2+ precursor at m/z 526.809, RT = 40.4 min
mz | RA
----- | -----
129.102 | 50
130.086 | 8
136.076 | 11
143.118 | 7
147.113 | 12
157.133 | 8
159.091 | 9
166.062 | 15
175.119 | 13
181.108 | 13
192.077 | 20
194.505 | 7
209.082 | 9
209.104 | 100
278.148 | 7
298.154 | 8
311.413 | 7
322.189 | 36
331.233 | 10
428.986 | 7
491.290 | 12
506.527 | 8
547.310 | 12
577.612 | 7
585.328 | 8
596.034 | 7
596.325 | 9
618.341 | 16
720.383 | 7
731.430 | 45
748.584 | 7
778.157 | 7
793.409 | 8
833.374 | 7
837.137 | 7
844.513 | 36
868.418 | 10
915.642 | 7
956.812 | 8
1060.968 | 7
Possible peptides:
- AHILASEALK: 0.99
Modified residues: none | Monoisotopic mass: 1051.6026 Da | Cleavages seen: 7 of 9 | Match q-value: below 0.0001 | From protein: Short-chain dehydrogenase/reductase family 42E member 1 (Sdr42e1, Q9D665) | Species: Mus musculus | Order not fixed by the main ion series: S6-E7, A8-L9
Interpreted peaks: y(1)-H2O (129.102), y(1)-NH3 (130.086), y(1) (147.113), a(2) (181.108), b(2) (209.104), b(3) (322.189), y(3) (331.233), y(9)(2+) (491.290), y(5) (547.310), y(6) (618.341), y(7) (731.430), y(8) (844.513)

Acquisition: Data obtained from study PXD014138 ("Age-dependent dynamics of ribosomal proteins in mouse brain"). Species of origin: Mus musculus. The sample: strain: CD-1 IGS. The protease used was trypsin. What were the spectra measured on? Orbitrap Fusion.